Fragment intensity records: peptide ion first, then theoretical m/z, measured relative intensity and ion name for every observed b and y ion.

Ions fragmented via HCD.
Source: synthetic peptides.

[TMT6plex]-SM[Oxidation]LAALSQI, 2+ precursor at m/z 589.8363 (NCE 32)
719.396 [100.0] "b5"
832.480 [40.0] "b6"
648.359 [35.0] "b4"
577.322 [14.0] "b3"
919.512 [14.0] "b7"
260.160 [7.0] "y2"
347.193 [7.0] "y3"
464.238 [6.0] "b2"
132.102 [3.0] "y1"
1047.571 [2.0] "b8"

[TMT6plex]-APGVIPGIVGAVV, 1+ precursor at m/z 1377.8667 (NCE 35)
554.350 [100.0] "b4"
301.207 [56.0] "b1"
667.434 [49.0] "b5"
455.282 [26.0] "b3"
821.508 [10.0] "b7"
711.440 [8.0] "y8"
934.592 [6.0] "b8"
398.260 [3.0] "b2"
1033.661 [3.0] "b9"
764.487 [2.0] "b6"
1090.682 [2.0] "b10"
1161.719 [2.0] "b11"
444.282 [1.0] "y5"

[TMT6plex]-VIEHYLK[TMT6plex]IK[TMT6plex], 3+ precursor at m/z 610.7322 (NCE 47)
329.239 [100.0] "b1"
571.365 [91.0] "b3"
376.276 [73.0] "y1"
442.323 [48.0] "b2"
489.360 [41.0] "y2"
708.424 [41.0] "b4"
871.488 [19.0] "b5"
354.716 [16.0] "b4++"
846.618 [8.0] "y3"
561.886 [7.0] "y5++"
630.416 [7.0] "y6++"
959.702 [7.0] "y4"
984.572 [7.0] "b6"
480.355 [6.0] "y4++"
1122.765 [5.0] "y5"
751.479 [3.0] "y8++"
423.812 [2.0] "y3++"
694.937 [2.0] "y7++"

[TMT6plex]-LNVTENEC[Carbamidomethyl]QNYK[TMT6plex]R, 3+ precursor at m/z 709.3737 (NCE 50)
457.297 [100.0] "b2"
343.254 [51.0] "b1"
175.119 [41.0] "y1"
556.366 [30.0] "b3"
657.413 [16.0] "b4"
786.456 [12.0] "b5"
900.499 [7.0] "b6"
532.377 [3.0] "y2"
695.440 [2.0] "y3"
809.483 [2.0] "y4"
1029.541 [2.0] "b7"
1097.572 [2.0] "y6"
266.692 [1.0] "y2++"
937.542 [1.0] "y5"

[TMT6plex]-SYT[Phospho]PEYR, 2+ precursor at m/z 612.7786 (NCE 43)
338.182 [100.0] "y2"
564.278 [71.0] "y4"
175.119 [56.0] "y1"
317.202 [32.0] "b1"
480.266 [23.0] "b2"
467.225 [2.0] "y3"

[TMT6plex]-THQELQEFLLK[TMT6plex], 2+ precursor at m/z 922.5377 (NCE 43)
376.276 [100.0] "y1"
725.378 [74.0] "b4"
331.218 [68.0] "b1"
468.277 [65.0] "b2"
489.360 [60.0] "y2"
596.335 [56.0] "b3"
838.462 [31.0] "b5"
602.444 [28.0] "y3"
1095.563 [27.0] "b7"
966.521 [26.0] "b6"
749.512 [23.0] "y4"
1242.632 [16.0] "b8"
483.764 [11.0] "b6++"
878.555 [11.0] "y5"
419.735 [9.0] "b5++"
548.285 [8.0] "b7++"
1006.613 [7.0] "y6"
1119.698 [7.0] "y7"
1355.716 [6.0] "b9"
1248.740 [5.0] "y8"
1376.799 [3.0] "y9"

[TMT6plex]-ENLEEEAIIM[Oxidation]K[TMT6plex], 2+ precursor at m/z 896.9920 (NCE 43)
473.256 [100.0] "b2"
973.468 [84.0] "b6"
359.213 [83.0] "b1"
1044.505 [67.0] "b7"
715.382 [61.0] "b4"
376.276 [57.0] "y1"
844.425 [57.0] "b5"
586.340 [42.0] "b3"
1157.589 [21.0] "b8"
1270.673 [5.0] "b9"
523.311 [3.0] "y2"
636.395 [3.0] "y3"

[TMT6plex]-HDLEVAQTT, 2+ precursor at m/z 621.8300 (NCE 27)
894.488 [100.0] "b6"
823.451 [80.0] "b5"
724.383 [64.0] "b4"
1022.547 [61.0] "b7"
412.229 [60.0] "b5++"
511.777 [45.0] "b7++"
447.748 [43.0] "b6++"
562.301 [39.0] "b8++"
221.113 [25.0] "y2"
362.695 [25.0] "b4++"
595.340 [11.0] "b3"
349.172 [7.0] "y3"
482.256 [7.0] "b2"
120.066 [5.0] "y1"
367.229 [2.0] "b1"
420.209 [2.0] "y4"
519.277 [1.0] "y5"
1123.594 [1.0] "b8"

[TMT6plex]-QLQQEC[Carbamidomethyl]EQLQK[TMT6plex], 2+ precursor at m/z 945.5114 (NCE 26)
376.276 [100.0] "y1"
358.229 [89.0] "b1"
1532.794 [67.0] "y10"
471.313 [66.0] "b2"
599.371 [63.0] "b3"
504.334 [51.0] "y2"
1291.651 [51.0] "y8"
856.473 [49.0] "b5"
1419.710 [49.0] "y9"
1163.593 [48.0] "y7"
1034.550 [44.0] "y6"
1514.747 [42.0] "b10"
1145.546 [39.0] "b7"
1273.604 [37.0] "b8"
1386.688 [35.0] "b9"
745.477 [34.0] "y4"
617.418 [33.0] "y3"
727.430 [31.0] "b4"
1016.503 [23.0] "b6"

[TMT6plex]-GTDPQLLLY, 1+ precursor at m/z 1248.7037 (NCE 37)
503.266 [100.0] "b3"
728.378 [29.0] "b5"
841.462 [21.0] "b6"
954.546 [10.0] "b7"
388.239 [6.0] "b2"
287.192 [4.0] "b1"
600.319 [3.0] "b4"
1067.630 [2.0] "b8"

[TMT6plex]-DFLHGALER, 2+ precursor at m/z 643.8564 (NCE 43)
400.219 [100.0] "b5++"
175.119 [83.0] "y1"
605.350 [77.0] "b3"
345.197 [67.0] "b1"
492.266 [67.0] "b2"
371.708 [53.0] "b4++"
942.516 [35.0] "y8"
435.737 [33.0] "b6++"
545.304 [25.0] "y5"
682.363 [23.0] "y6"
799.430 [17.0] "b5"
742.409 [12.0] "b4"
795.447 [12.0] "y7"
870.467 [12.0] "b6"
304.162 [10.0] "y2"
417.246 [6.0] "y3"
488.283 [4.0] "y4"
341.685 [3.0] "y6++"
556.801 [3.0] "b8++"
983.551 [3.0] "b7"